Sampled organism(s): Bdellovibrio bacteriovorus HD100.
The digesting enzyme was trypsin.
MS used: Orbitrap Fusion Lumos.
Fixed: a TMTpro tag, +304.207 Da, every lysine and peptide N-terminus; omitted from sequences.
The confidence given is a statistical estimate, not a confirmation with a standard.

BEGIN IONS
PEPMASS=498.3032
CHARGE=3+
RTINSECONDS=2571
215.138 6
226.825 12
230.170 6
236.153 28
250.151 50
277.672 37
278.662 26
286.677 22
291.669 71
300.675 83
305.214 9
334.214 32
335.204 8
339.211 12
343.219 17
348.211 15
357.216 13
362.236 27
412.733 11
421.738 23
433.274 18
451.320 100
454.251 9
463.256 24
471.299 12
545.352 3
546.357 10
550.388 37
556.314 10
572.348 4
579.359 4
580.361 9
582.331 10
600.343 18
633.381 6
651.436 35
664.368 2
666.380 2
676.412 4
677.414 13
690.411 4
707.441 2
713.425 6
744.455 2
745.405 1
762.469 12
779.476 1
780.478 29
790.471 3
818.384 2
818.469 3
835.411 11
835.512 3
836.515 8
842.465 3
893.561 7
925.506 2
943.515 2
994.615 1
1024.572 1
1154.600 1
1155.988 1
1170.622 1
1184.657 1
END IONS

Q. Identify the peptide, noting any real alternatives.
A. GHTLETVK
Estimated confidence: very high

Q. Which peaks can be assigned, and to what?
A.
m/z 215.138: internal-TL
m/z 250.151: b2^2
m/z 291.669: b3-H2O^2
m/z 300.675: b3^2
m/z 305.214: cleaved tag
m/z 348.211: b4-H2O^2
m/z 357.216: b4^2
m/z 362.236: b1
m/z 412.733: b5-H2O^2
m/z 421.738: b5^2
m/z 451.320: y1
m/z 463.256: b6-H2O^2
m/z 471.299: a2
m/z 550.388: y2
m/z 572.348: a3
m/z 582.331: b3-H2O
m/z 600.343: b3
m/z 651.436: y3
m/z 713.425: b4
m/z 762.469: y4-H2O
m/z 780.478: y4
m/z 842.465: b5
m/z 893.561: y5
m/z 925.506: b6-H2O
m/z 943.515: b6
m/z 994.615: y6
m/z 1024.572: b7-H2O

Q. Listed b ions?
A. b1, b2, b3, b4, b5 and b6.